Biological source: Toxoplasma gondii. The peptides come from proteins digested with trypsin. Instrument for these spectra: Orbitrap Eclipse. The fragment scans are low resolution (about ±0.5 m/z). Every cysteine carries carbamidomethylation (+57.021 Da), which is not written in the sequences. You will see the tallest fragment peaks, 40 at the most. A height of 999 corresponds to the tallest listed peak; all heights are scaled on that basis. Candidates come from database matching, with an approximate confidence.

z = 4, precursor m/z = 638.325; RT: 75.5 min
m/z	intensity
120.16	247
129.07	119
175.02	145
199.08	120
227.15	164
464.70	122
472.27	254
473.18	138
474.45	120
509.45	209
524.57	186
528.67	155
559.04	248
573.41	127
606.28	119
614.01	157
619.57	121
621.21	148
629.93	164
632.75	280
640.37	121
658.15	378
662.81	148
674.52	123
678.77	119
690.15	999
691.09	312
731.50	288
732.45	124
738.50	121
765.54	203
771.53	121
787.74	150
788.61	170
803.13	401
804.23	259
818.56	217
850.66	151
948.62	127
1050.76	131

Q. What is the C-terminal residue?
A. Arginine, written R.

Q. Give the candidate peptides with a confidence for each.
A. RRVPDVFM[Oxidation]VFDPEQSGTTPLSR (99%)

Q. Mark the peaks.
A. {"y4": 472.27, "y5": 573.41, "y6": 674.52, "y7": 731.50, "y8": 818.56, "b4": 509.45, "b9^2": 559.04, "b11^2": 690.15, "b12^2": 738.50, "b13^2": 803.13, "F immonium": 120.16, "y7+i": 732.45}